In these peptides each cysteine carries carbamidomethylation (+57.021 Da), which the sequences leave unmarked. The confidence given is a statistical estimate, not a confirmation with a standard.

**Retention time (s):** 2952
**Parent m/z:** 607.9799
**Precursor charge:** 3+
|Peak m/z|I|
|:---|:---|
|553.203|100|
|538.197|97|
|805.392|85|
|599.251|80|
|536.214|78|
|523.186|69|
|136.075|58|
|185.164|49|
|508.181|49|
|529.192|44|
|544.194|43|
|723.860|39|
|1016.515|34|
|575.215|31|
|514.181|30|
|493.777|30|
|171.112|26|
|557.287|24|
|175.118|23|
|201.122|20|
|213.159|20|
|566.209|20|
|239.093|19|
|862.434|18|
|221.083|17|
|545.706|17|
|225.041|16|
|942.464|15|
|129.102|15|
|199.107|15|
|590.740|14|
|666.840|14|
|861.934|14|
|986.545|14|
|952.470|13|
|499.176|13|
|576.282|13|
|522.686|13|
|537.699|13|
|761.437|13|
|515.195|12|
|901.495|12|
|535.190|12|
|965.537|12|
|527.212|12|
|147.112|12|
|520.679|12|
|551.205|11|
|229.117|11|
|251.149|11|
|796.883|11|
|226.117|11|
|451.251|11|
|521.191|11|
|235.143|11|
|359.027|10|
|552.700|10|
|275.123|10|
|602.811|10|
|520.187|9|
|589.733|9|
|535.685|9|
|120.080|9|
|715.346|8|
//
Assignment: VLYNQNLSNRPSFNR
Confidence: 90%
Modifications: none
Molecular formula: C79H124N26O24
Calculated monoisotopic mass: 1820.9282 Da
Share of listed intensity explained: 22%
Observed mass: 1820.918 Da
Residues the ladder does not order: N6-N14
Annotated peaks: 120.080 -> imm(F), 136.075 -> imm(Y), 175.118 -> y1, 185.164 -> a2, 213.159 -> b2, 602.811 -> y10^2, 666.840 -> y11^2, 723.860 -> y12^2, 796.883 -> y13-17^2, 805.392 -> y13^2, 861.934 -> y14^2, 862.434 -> y14^2+i

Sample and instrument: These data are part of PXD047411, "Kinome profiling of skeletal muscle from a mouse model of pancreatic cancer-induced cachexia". The analysed material came from Mus musculus. Conditions of this sample: strain: C57BL/6J; material: quadriceps muscle; extract: multiplexed kinase inhibitor bead enrichment. The peptides result from digestion with trypsin. The measurements used Q Exactive HF as the mass spectrometer and HCD for fragmentation.